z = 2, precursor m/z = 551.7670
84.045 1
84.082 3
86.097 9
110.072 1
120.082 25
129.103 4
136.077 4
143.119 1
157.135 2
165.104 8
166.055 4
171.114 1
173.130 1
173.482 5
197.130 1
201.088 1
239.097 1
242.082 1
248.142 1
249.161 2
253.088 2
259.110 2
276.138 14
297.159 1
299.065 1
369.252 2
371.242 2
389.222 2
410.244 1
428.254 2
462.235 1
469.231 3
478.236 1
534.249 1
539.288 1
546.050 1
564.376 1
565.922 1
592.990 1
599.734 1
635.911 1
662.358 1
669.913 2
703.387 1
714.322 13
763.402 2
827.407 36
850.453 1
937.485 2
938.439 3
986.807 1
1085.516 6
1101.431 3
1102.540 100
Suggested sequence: FQLGKEFSM[Oxidation]
Confidence in the match: confident, 99%
Mods: oxidation on M9
Molecular formula: C50H75N11O15S
Error: +2.7 ppm
Bonds covered: 6 of 8
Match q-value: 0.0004
Source protein: Inhibitor of growth protein 3 (ING3, Q9NXR8)
Position in protein: 260-268
Neutral mass: 1101.519 Da
Stretches of unproven order: G4-E6
Fragment annotation:
| m/z | ion |
|---|---|
| 166.055 | y1 |
| 253.088 | y2 |
| 714.322 | y6 |
| 827.407 | y7 |
| 478.236 | y8^2 |
| 276.138 | b2 |
| 389.222 | b3 |
| 703.387 | b6 |
| 850.453 | b7 |
| 937.485 | b8 |
| 763.402 | y7-CH4SO |
| 938.439 | y8-NH3 |
| 469.231 | y8-H2O^2 |
| 259.110 | b2-NH3 |
| 248.142 | a2 |
| 1102.540 | precursor |
| 143.119 | internal LG-CO |
| 171.114 | internal LG |
| 428.254 | internal LGKE |
| 84.045 | imm E-H2O |
| 84.082 | imm K-NH3 |
| 86.097 | imm L/I |
| 120.082 | imm F |

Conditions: Derived from Homo sapiens. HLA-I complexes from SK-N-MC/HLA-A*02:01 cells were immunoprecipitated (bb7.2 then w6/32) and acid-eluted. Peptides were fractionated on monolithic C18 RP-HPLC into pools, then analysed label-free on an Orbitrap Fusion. Conditions of this sample: run type: fraction series; strain: SK-N-MC expressing HLA-A*02:01; material: cells; health: Ewing sarcoma; treatment: untreated; extract: HLA class I peptides (bb7.2 immunoprecipitation); fraction: 6. No protease was added before measurement. The instrument used was Orbitrap Fusion.